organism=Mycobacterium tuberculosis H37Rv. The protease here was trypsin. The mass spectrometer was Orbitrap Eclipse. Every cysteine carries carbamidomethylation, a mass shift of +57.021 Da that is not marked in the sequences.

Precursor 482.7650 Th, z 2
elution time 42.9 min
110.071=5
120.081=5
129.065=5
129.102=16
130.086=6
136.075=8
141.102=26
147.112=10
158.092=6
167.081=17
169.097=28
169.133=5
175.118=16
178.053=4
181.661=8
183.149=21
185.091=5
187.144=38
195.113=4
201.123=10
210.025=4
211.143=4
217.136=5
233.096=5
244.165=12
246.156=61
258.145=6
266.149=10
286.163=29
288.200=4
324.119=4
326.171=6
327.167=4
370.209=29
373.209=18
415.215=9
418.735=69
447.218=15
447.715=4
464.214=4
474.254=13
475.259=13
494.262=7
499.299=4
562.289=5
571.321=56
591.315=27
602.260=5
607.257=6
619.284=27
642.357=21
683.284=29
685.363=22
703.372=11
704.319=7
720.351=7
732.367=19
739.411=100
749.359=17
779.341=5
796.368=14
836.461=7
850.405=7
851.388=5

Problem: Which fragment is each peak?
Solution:
mz,ion
175.118,y1
246.156,y2
571.321,y5
286.163,y5^2+
642.357,y6
739.411,y7
370.209,y7^2+
836.461,y8
418.735,y8^2+
129.065,b2
158.092,y1-NH3
474.254,p-NH3^2+
141.102,AP-CO internal
169.097,AP internal
183.149,PL-CO internal
195.113,PP internal
211.143,PL internal
266.149,APP internal
326.171,PLD internal
494.262,PAPLD internal
591.315,PPAPLD internal

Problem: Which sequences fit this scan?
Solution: GAPPAPLDAR
Reliability: 99%